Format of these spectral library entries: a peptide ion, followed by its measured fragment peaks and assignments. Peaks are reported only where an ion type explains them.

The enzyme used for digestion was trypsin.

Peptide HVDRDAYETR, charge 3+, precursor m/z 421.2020
136.076	80 Y immonium
158.092	20 y1-17
175.119	58 y1
209.140	43 a2
213.087	5 internal ET-18
231.098	8 internal ET
237.135	19 b2
259.139	12 y2-17
276.167	79 y2
312.148	19 b5(2+)
347.667	7 b6(2+)
405.210	18 y3
415.201	13 p-18(3+)
429.197	7 b7(2+)
455.722	32 y7(2+)
486.228	6 internal VDRD
493.721	6 b8(2+)
513.236	34 y8(2+)
562.770	100 y9(2+)
568.270	16 y4
606.260	8 b5-17
639.309	18 y5
694.325	5 b6
754.336	14 y6
1008.436	8 y8-17
Certainty: 99%

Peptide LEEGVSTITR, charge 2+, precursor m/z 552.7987
129.102	32 internal GV-28
157.097	12 internal GV
158.092	11 y1-17
169.097	10 internal VS-18
175.119	89 y1
187.071	9 internal EG
187.108	12 internal VS
215.139	100 a2
243.134	55 b2
276.166	15 y2
389.251	10 y3
490.298	20 y4
496.252	11 y9(2+)
577.329	61 y5
676.402	17 y6
733.419	63 y7
844.453	16 y8-18
862.463	90 y8
991.504	30 y9
Certainty: 99%

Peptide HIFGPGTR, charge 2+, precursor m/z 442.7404
120.081	10 F immonium
127.087	8 internal GP-28
155.082	5 internal GP
157.108	3 y1-18
158.092	9 y1-17
175.119	39 y1
212.103	2 internal GPG
223.155	100 a2
251.150	32 b2
259.140	4 y2-17
276.167	3 y2
380.207	11 b3-18
413.214	12 y4-17
430.237	6 y4
470.235	9 y5-17
487.262	18 y5
616.321	2 y6-18
617.304	6 y6-17
634.330	89 y6
747.414	32 y7
Certainty: 99%

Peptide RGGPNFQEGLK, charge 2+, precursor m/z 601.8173
120.081	19 F immonium
129.102	55 y1-18
130.086	42 y1-17
147.113	55 y1
260.197	19 y2
300.156	100 internal EGL
315.162	15 b6(2+)
317.218	24 y3
443.718	8 b8(2+)
482.248	17 b5
592.812	7 p-18(2+)
593.308	18 p-17(2+)
629.318	17 b6
729.380	8 a7
757.373	16 b7
858.424	15 a8
886.418	22 b8
915.441	7 a9
926.413	9 b9-17
943.439	45 b9
1028.527	32 y10-18
1056.515	11 b10
1057.524	11 b10 iso1
Certainty: 99%